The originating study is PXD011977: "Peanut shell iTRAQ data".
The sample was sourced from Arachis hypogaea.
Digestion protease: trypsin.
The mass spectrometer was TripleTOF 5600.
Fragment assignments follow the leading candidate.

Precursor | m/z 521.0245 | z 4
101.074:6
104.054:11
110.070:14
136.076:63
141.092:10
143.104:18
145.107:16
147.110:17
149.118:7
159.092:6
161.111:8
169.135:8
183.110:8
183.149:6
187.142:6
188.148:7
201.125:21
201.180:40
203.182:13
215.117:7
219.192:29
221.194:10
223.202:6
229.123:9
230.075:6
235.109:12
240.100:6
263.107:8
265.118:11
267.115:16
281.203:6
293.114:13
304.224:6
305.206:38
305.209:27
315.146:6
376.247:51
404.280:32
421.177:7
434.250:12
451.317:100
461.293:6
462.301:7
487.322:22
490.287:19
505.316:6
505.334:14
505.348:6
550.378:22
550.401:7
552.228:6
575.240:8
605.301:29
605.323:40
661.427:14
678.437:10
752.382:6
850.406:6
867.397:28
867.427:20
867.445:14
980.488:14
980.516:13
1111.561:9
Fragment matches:
451.317 → y1
550.378 → y2
678.437 → y3
376.247 → b1
490.287 → b2
605.323 → b3
752.382 → b4
867.427 → b5
980.488 → b6
1111.561 → b7
661.427 → y3-NH3
462.301 → a2
104.054 → immonium M
136.076 → immonium Y
305.209 → cleaved tag
Peptide call: (itraq8)-ANDFDLMYEQVK(itraq8)
P(correct): 0.99
Alternative assignments: nothing close
PTMs: an iTRAQ 8-plex tag on the N-terminus and an iTRAQ 8-plex tag on K12 | Monoisotopic mass: 2080.0761 Da | Error: -3.4 ppm | Explained intensity: 40% | Bonds covered: 10 of 11 | Species: Arachis hypogaea | Neutral mass: 2080.069 Da